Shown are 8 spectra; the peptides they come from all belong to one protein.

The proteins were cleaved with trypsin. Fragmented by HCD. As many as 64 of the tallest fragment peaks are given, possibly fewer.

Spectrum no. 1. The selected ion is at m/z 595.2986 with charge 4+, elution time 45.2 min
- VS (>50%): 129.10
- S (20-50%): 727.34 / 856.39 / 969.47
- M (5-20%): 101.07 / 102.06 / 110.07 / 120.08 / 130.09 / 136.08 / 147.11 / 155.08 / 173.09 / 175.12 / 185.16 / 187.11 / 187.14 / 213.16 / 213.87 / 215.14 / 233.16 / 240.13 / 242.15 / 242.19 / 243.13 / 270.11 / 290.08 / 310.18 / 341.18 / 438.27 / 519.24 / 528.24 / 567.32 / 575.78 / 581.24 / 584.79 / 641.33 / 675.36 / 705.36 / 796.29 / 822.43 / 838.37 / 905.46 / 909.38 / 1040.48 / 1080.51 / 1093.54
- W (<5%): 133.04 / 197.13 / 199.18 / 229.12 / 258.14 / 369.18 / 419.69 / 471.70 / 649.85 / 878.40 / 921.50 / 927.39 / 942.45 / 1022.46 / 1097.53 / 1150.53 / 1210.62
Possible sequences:
* LKEADEMHTLLQLEC[Carbamidomethyl]EKYK (99%)
Marked peaks:
ion	m/z
y1-H2O	129.10
y5	727.34
y6	856.39
y7	969.47
H immonium	110.07
b10^2	584.79
b9^2	528.24
y2	310.18
E immonium	102.06
b2	242.19
b9-H2O^2	519.24
y1	147.11
b10-H2O^2	575.78
y3	438.27
Y immonium	136.08
b11^2	641.33
b12^2	705.36
y1-NH3	130.09
y4	567.32
Q immonium	101.07
y8-NH3	1080.51
y6-H2O	838.37
internal C[Carbamidomethyl]EKY	581.24
y9	1210.62
y6-H2O^2	419.69
C(cam) immonium	133.04
y8	1097.53

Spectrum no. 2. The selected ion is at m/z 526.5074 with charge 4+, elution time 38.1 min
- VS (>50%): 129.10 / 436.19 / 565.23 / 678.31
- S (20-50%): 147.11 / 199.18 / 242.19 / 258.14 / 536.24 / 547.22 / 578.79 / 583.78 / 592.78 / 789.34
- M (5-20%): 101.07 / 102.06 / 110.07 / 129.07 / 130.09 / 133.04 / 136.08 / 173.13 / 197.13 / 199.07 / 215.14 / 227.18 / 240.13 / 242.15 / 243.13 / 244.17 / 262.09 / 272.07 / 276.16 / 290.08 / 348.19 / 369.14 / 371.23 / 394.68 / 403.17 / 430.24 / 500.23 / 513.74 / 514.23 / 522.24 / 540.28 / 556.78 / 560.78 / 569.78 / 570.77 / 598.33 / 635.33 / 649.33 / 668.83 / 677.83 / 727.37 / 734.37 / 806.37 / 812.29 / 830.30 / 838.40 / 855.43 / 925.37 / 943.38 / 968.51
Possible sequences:
* LKEADEM[Oxidation]HTLLQLEC[Carbamidomethyl]EK (99%)
Marked peaks:
ion	m/z
y1-H2O	129.10
y5	678.31
y4	565.23
y3	436.19
y6-NH3	789.34
b9^2	536.24
y4-H2O	547.22
internal LL-CO	199.18
b10^2	592.78
b2	242.19
y1	147.11
b10-H2O^2	583.78
y2-H2O	258.14
b11^2	649.33
Q immonium	101.07
y2	276.16
internal TL-H2O	197.13
H immonium	110.07
internal EC[Carbamidomethyl]	290.08
internal TL	215.14
y1-NH3	130.09
internal LL	227.18
E immonium	102.06
b3	371.23
internal EC[Carbamidomethyl]-H2O	272.07
C(cam) immonium	133.04
internal EC[Carbamidomethyl]-CO	262.09
internal LE	243.13
y6	806.37
y6-H2O^2	394.68
internal LQ	242.15
internal LEC[Carbamidomethyl]	403.17

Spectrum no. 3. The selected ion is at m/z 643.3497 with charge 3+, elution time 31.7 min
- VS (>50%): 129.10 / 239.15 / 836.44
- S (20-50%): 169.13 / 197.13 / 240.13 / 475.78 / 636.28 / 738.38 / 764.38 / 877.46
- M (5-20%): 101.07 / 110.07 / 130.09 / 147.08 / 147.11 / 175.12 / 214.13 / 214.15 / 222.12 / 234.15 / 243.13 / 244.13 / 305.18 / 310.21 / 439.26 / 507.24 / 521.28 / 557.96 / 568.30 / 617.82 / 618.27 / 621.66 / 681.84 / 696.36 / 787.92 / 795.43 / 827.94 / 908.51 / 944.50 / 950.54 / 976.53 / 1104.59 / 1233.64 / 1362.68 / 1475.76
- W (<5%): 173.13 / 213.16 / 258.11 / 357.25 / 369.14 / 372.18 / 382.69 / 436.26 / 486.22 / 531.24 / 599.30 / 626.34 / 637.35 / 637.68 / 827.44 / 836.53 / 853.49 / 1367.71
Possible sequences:
* QKPVLEEQVIKESDASK (99%)
Marked peaks:
ion	m/z
y1-H2O	129.10
b2-H2O	239.15
y15^2	836.44
b2-NH3	240.13
internal PV-CO	169.13
y7	764.38
internal PV	197.13
y13^2	738.38
y8	877.46
y6	636.28
y1	147.11
y3	305.18
y9	976.53
y2	234.15
internal PVL	310.21
y12	1362.68
y5	507.24
internal PVLEEQ	696.36
internal PVLE	439.26
y14^2	787.92
y1-NH3	130.09
y15^3	557.96
y11	1233.64
y6-H2O	618.27
internal LE	243.13
y15-H2O^2 13C	827.94
y10	1104.59
y13	1475.76
y12^2	681.84
internal PVLEE	568.30
a1	101.07
precursor-NH3^3	637.68
internal LEE	372.18
internal EEQV	486.22
b4-NH3	436.26
y7^2	382.69
internal VL	213.16
internal EQ	258.11
precursor-H2O^3	637.35
y15-H2O^2	827.44

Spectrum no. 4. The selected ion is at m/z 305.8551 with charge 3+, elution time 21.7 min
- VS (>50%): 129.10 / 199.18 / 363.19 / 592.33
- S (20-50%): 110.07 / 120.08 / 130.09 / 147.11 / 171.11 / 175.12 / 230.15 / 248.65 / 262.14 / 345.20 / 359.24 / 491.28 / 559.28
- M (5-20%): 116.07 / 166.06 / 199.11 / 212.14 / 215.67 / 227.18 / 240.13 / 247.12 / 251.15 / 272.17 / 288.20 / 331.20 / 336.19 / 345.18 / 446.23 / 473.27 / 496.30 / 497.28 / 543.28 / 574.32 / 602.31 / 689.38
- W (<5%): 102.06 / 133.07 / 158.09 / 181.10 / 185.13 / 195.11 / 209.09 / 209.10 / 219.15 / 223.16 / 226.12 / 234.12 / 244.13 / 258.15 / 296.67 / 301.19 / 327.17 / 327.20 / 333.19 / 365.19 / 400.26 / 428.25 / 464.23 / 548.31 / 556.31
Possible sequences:
* LIPTKTDK (99%)
Marked peaks:
ion	m/z
y1-H2O	129.10
a2	199.18
y5	592.33
y3	363.19
y1	147.11
y1-NH3	130.09
internal TK	230.15
y6^2	345.20
y4	491.28
internal PT-CO	171.11
y2	262.14
y5-H2O	574.32
y3-H2O	345.18
internal PT	199.11
internal TKTD	446.23
y4-H2O	473.27
internal TKT	331.20
internal TK-H2O	212.14
internal PTKTD	543.28
y6-H2O^2	336.19
b2	227.18
y6	689.38
internal PTK	327.20
internal PTKT	428.25
y5^2	296.67
internal PT-H2O	181.10
y2-H2O	244.13

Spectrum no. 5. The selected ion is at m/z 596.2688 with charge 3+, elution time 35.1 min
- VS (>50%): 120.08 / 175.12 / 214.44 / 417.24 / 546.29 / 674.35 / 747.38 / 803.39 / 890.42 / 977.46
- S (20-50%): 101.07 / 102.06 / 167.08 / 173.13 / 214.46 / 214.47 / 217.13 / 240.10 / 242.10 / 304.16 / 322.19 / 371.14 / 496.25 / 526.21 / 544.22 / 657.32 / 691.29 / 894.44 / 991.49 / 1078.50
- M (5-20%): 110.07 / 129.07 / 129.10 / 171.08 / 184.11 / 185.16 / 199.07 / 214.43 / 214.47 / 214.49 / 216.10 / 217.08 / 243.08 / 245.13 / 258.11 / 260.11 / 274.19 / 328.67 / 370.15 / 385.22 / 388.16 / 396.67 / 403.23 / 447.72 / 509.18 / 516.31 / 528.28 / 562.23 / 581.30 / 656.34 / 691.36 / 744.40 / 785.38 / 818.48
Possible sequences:
* QMQSSFTSSEQELER (99%)
Marked peaks:
ion	m/z
F immonium	120.08
y5	674.35
y7	890.42
y1	175.12
y8	977.46
y4	546.29
y6	803.39
y3	417.24
b3-NH3	371.14
b5-H2O	544.22
y5-NH3	657.32
y2	304.16
E immonium	102.06
internal EQ-H2O	240.10
y9	1078.50
b6-H2O	691.29
b2-H2O	242.10
a1	101.07
b2-NH3	243.08
b2	260.11
y6-H2O	785.38
internal SE-H2O	199.07
y4-H2O	528.28
internal EQ	258.11
b5	562.23
internal SE	217.08
b3	388.16
internal QS	216.10
y5-H2O	656.34
y5-H2O^2	328.67
b3-H2O	370.15

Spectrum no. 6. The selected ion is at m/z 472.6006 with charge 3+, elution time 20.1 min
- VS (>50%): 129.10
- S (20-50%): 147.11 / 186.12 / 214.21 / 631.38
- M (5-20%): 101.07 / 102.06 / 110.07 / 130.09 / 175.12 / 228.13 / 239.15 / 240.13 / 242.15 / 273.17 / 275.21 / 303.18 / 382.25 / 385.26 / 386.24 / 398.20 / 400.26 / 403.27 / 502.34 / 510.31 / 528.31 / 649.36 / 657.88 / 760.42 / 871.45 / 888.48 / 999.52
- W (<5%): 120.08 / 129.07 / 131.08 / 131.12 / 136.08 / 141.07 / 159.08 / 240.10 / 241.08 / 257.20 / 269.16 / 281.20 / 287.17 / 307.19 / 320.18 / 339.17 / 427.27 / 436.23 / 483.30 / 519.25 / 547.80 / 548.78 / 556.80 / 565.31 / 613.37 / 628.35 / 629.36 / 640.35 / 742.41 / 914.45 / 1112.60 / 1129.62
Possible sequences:
* TGKLQQEEVQKK (99%)
Marked peaks:
ion	m/z
y1-H2O	129.10
y1	147.11
internal GK	186.12
y5	631.38
y2	275.21
y4	502.34
y6	760.42
y11^2	657.88
y1-NH3	130.09
E immonium	102.06
y3	403.27
b4-H2O	382.25
Q immonium	101.07
y3-NH3	386.24
b4	400.26
y3-H2O	385.26
internal LQ	242.15
y7-NH3	871.45
internal VQ	228.13
y7	888.48
y11-NH3^2	649.36
b5	528.31
y8-NH3	999.52
b5-H2O	510.31
y2-H2O	257.20
b2	159.08
y7-NH3^2	436.23
y9^2	565.31
a2	131.08
b2-H2O	141.07
b6-NH3^2	320.18
y5-H2O	613.37
y10^2	629.36
y9	1129.62
internal GKLQ	427.27
y9-NH3^2	556.80
b3-H2O	269.16
y9-NH3	1112.60
y5-H2O^2	307.19
b8	914.45
b3	287.17
y6-H2O	742.41

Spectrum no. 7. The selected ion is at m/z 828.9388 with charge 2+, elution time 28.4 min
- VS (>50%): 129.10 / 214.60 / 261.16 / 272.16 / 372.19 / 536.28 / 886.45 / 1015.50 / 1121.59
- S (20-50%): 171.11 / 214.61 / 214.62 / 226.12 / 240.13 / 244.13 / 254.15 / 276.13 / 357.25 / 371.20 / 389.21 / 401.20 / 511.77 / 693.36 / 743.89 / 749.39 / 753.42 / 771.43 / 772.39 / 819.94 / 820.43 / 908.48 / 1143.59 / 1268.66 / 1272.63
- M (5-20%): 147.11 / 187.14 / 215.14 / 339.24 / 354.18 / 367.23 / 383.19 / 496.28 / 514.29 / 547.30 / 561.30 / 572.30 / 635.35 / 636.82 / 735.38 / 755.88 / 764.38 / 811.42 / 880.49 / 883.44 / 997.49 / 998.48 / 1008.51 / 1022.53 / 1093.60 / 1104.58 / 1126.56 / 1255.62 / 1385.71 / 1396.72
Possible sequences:
* IGTLEKEHNVFQNK (99%)
Marked peaks:
ion	m/z
y4	536.28
y2	261.16
y3-NH3	372.19
y1-H2O	129.10
y7	886.45
b3	272.16
b10	1121.59
y8	1015.50
y9	1143.59
precursor-NH3^2	820.43
b3-H2O	254.15
y6	749.39
y3-H2O	371.20
y13^2	772.39
y10	1272.63
b11	1268.66
precursor-H2O^2	819.94
internal GTLE	401.20
y2-NH3	244.13
internal FQ	276.13
y3	389.21
y11^2	693.36
b2	171.11
b7	771.43
b7-H2O	753.42
b9^2	511.77
b8	908.48
y12^2	743.89
b5	514.29
b10^2	561.30
y9-NH3	1126.56
y8-NH3	998.48
b4-H2O	367.23
b12	1396.72
y5	635.35
b13^2	755.88
y1	147.11
a8	880.49
a10	1093.60
y8-H2O	997.49
b5-H2O	496.28
b9	1022.53
internal TL	215.14
y11	1385.71
y10^2	636.82
internal TL-CO	187.14
y9^2	572.30

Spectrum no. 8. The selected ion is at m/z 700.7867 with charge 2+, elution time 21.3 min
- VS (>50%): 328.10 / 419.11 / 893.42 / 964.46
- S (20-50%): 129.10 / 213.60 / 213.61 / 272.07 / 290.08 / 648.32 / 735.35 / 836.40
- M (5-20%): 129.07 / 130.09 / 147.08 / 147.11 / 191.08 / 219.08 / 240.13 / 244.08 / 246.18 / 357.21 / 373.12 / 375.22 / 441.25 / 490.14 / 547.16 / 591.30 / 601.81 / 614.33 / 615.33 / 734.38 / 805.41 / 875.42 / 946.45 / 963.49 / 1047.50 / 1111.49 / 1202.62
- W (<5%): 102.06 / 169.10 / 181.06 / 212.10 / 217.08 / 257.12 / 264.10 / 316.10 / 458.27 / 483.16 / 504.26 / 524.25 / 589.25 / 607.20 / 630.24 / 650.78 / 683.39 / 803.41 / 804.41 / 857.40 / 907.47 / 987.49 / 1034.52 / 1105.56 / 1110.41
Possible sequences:
* EC[Carbamidomethyl]M[Oxidation]AGTSGSEEVK (99%)
Marked peaks:
ion	m/z
y9	893.42
b3-H2O	419.11
y10	964.46
y7	735.35
y8	836.40
y1-H2O	129.10
y6	648.32
b2-H2O	272.07
b2	290.08
internal AG	129.07
y1	147.11
y9-H2O	875.42
y2	246.18
y11-CH4SO	1047.50
y3	375.22
y5	591.30
internal M[Oxidation]A-CO	191.08
internal M[Oxidation]A	219.08
y11	1111.49
y1-NH3	130.09
b3-CH4SO	373.12
y10-H2O	946.45
y3-H2O	357.21
b4-H2O	490.14
b5-H2O	547.16
internal SE	217.08
y4	504.26
a1	102.06

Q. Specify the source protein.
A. Kinectin (KTN1, Q86UP2, Homo sapiens).

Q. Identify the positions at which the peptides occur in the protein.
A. LIPTKTDK (47-54), QKPVLEEQVIKESDASK (121-137), IGTLEKEHNVFQNK (380-393), TGKLQQEEVQKK (466-477), ECMAGTSGSEEVK (1104-1116), LKEADEMHTLLQLECEK (1122-1138), LKEADEMHTLLQLECEKYK (1122-1140), QMQSSFTSSEQELER (1177-1191).

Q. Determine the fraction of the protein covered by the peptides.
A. Coverage 7% (98/1357 residues).